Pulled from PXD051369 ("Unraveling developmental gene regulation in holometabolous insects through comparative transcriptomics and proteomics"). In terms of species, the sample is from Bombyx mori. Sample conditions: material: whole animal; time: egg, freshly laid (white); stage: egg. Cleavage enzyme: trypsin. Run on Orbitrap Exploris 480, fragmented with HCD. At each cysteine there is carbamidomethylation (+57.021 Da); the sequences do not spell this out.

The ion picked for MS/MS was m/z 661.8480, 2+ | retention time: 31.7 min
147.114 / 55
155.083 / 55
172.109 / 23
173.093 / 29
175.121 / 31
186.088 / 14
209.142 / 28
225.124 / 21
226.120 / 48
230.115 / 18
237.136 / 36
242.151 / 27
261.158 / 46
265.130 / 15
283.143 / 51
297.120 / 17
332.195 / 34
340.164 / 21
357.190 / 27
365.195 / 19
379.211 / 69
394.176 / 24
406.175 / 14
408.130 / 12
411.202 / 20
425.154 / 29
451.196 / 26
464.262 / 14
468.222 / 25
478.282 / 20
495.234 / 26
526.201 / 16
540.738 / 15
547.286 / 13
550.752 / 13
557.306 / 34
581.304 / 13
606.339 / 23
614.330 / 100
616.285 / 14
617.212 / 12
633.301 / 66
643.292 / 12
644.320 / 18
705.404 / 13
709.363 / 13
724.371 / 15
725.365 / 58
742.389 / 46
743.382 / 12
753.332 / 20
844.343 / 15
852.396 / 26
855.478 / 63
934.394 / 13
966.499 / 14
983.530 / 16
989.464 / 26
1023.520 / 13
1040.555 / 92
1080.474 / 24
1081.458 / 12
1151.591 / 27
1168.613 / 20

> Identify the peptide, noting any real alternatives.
{"GPQGQIQGPQANK": "99%"}

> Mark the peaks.
- y1, 147.114
- b2, 155.083
- QG internal, 186.088
- PQ internal, 226.120
- QI internal, 242.151
- y2, 261.158
- b3-H2O, 265.130
- b3, 283.143
- y3, 332.195
- b4, 340.164
- PQGQ internal, 411.202
- b5-NH3, 451.196
- b5, 468.222
- y5, 557.306
- b6, 581.304
- y6, 614.330
- b7, 709.363
- y7-NH3, 725.365
- y7, 742.389
- y8, 855.478
- y9-NH3, 966.499
- y9, 983.530
- y10-NH3, 1023.520
- y10, 1040.555
- y11-NH3, 1151.591
- y11, 1168.613

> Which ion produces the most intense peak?
The peak at m/z 614.330 is y6: the last 6 residues (GPQANK), charge 1+.

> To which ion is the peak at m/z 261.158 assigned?
m/z: 261.158 | Ion: y2 | Description: the last 2 residues (NK), charge 1+

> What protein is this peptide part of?
Nuclear pore complex protein Nup154 (A0A8R2LXZ4), residues 583 to 595.